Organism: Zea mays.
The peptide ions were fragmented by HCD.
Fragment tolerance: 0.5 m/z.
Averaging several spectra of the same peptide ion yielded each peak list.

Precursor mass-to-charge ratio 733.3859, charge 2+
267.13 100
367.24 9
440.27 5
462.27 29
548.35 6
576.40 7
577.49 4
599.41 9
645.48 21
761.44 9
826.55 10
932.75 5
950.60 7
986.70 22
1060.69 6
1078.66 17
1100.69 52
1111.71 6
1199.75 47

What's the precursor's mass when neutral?
The value is 1464.757 Da, the product of (m/z − 1.00728) and 2.

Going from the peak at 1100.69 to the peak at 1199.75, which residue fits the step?
The distance between the peaks is 99.06, which fits the residue mass of valine (V), 99.07.

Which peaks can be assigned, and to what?
645.48 [y5]; 986.70 [y8 +LID]; 1100.69 [y9 +N]; 1199.75 [y10 +V]; 267.13 [b2 +EH]; 950.60 [b8]; 1078.66 [b9 +Q]; 462.27 [b4-18]; 576.40 [b5-17]; 932.75 [b8-18]; 1060.69 [b9-18]

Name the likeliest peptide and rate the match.
EHVNLIDEQLQK
Posterior probability: 99%
Close rivals: n/a

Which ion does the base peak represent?
What appears at m/z 267.13 is b2, namely the first 2 residues (EH), charge 1+.

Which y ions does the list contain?
y5, y8, y9 and y10.